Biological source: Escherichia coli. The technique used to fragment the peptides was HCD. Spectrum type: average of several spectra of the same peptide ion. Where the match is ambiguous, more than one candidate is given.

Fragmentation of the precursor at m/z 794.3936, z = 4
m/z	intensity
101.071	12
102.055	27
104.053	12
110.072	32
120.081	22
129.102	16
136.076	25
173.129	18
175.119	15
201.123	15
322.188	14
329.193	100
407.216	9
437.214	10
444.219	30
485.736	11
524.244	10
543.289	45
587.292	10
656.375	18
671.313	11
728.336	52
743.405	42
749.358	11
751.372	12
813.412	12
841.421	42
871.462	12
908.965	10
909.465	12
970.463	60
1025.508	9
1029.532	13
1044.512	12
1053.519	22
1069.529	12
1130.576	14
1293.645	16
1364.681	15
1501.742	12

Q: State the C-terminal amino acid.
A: Arginine, i.e. R.

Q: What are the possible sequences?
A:
1. ALHDSFGIEVGTMTTIHAYTGTQSLVDGPR, 99%

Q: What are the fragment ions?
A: y3 at 329.193, b9 at 970.463, b7 at 728.336, y5 at 543.289, b8 at 841.421, y7 at 743.405, imm H at 110.072, y4 at 444.219, imm E at 102.055, imm Y at 136.076, imm F at 120.081, y20²⁺ at 1053.519, y6 at 656.375, int(SL-CO) at 173.129, y12 at 1293.645, int(SL) at 201.123, y13 at 1364.681, y1 at 175.119, b3 at 322.188, y11 at 1130.576, y10 at 1029.532, y14 at 1501.742, y17²⁺ M+1 at 909.465, imm Q at 101.071, y20-H2O²⁺ at 1044.512, y14²⁺ at 751.372, b10 at 1069.529, y8 at 871.462, imm M at 104.053, b9²⁺ at 485.736, b6 at 671.313, b5 at 524.244, b4 at 437.214, y17²⁺ at 908.965

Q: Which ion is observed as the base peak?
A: What appears at m/z 329.193 is y3, namely the last 3 residues (GPR), charge 1+.

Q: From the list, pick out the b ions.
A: b3, b4, b5, b6, b7, b8, b9 and b10.

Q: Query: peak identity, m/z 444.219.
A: The peak at m/z 444.219 belongs to y4, i.e. the last 4 residues (DGPR), charge 1+.

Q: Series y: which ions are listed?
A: y1, y3, y4, y5, y6, y7, y8, y10, y11, y12, y13, y14, y17 and y20.